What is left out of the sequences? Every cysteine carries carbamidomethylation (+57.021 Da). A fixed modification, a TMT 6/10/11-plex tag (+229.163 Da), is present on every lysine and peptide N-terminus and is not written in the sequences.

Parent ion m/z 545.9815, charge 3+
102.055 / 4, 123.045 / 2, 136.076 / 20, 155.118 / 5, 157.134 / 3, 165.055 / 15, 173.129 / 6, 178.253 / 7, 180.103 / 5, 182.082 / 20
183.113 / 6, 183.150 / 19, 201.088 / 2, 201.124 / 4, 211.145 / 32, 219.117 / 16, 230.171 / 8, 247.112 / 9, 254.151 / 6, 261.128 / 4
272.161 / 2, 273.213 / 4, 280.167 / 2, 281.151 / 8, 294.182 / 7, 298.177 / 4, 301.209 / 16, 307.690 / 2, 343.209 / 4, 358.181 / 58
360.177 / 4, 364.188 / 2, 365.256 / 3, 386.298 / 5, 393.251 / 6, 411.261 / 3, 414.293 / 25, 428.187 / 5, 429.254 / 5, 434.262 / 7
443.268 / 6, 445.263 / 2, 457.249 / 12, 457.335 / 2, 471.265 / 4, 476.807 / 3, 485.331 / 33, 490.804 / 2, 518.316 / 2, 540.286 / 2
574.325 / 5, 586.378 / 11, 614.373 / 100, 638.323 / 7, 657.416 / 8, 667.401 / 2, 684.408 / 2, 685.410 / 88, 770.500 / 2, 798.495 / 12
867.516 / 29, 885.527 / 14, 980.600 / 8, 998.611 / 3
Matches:
1) AIAEAISLPLM(+15.99)VY, probability 95%
Molecular formula: C73[13C]4H127N14[15N]O21S | Bonds covered: 11 of 12 | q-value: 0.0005 | Protein match: 4-hydroxy-tetrahydrodipicolinate synthase (dapA, B8FQY8) | Taxon: Desulfitobacterium hafniense | Neutral mass: 1634.923 Da
Matched peaks:
y1 182.082
y2 281.151
y3 428.187
y5 638.323
b1 301.209
b2 414.293
b3 485.331
b4 614.373
b5 685.410
b6 798.495
b7 885.527
b8 998.611
y3-CH4SO 364.188
y5-CH4SO 574.325
b5-H2O 667.401
b7-H2O 867.516
b8-H2O 980.600
a1 273.213
a2 386.298
a3 457.335
a4 586.378
a5 657.416
a6 770.500
IS-CO internal 173.129
IS-H2O internal 183.113
LP-CO internal 183.150
AE internal 201.088
IS internal 201.124
LP internal 211.145
M(+15.99)V-CO internal 219.117
M(+15.99)V internal 247.112
AIS-H2O internal 254.151
LM(+15.99) internal 261.128
AIS internal 272.161
SLP-H2O internal 280.167
SLP internal 298.177
PLM(+15.99) internal 358.181
ISLP internal 411.261
PLM(+15.99)V internal 457.249
LPLM(+15.99) internal 471.265
Imm-E 102.055
Imm-Y 136.076
intact tag 230.171

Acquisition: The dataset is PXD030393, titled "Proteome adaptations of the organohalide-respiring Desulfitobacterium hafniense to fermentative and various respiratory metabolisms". The sample analysed here came from Desulfitobacterium hafniense DCB-2. Conditions of this sample: strain: DCB-2; material: cells; extract: OFF-Gel peptide fraction; fraction: 01. Proteins were proteolysed with trypsin. Spectra were recorded on Orbitrap Fusion Lumos using HCD fragmentation.